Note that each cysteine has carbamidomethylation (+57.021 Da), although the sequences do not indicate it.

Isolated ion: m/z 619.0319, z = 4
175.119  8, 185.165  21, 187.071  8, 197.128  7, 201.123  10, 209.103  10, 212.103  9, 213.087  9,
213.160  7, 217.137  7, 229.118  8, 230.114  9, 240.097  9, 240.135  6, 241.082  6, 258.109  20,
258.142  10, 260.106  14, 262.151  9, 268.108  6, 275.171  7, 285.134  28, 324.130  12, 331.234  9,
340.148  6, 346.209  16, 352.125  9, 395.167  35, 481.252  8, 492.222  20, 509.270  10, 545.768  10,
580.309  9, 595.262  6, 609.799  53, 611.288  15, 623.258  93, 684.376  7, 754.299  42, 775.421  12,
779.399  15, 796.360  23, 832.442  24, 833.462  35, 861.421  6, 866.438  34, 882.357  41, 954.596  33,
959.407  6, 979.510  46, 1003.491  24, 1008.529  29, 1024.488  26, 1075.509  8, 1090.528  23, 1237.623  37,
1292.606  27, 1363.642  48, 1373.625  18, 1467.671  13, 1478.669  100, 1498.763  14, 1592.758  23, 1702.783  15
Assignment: AHDAPMMQLDAAMSHSAQAYAQK
Posterior probability: 99%
Not ruled out: none close
Cleavages seen: 19 of 22
Precursor neutral mass: 2472.098 Da
Stretches of unproven order: A1-H2, A17-Q18, Q22-K23
Peak labels: internal DA (187.071); internal LD-CO (201.123); b2 (209.103); internal LD (229.118); internal DAA (258.109); y2-NH3 (258.142); internal MQ (260.106); y2 (275.171); b3 (324.130); y3 (346.209); b4 (395.167); b5 (492.222); y4 (509.270); y10++ (545.768); y5 (580.309); a6 (595.262); y11++ (611.288); b6 (623.258); b7 (754.299); y7 (779.399); y8 (866.438); b8 (882.357); y9 (1003.491); y10 (1090.528); y12 (1292.606); y13 (1363.642); y14 (1478.669); y16-NH3 (1702.783)

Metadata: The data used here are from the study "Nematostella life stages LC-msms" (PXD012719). This one is from Nematostella vectensis. Peptides were generated by digestion with trypsin. Acquired on Q Exactive. Multiply charged fragments may be listed at their singly charged m/z, since the data were charge-deconvoluted.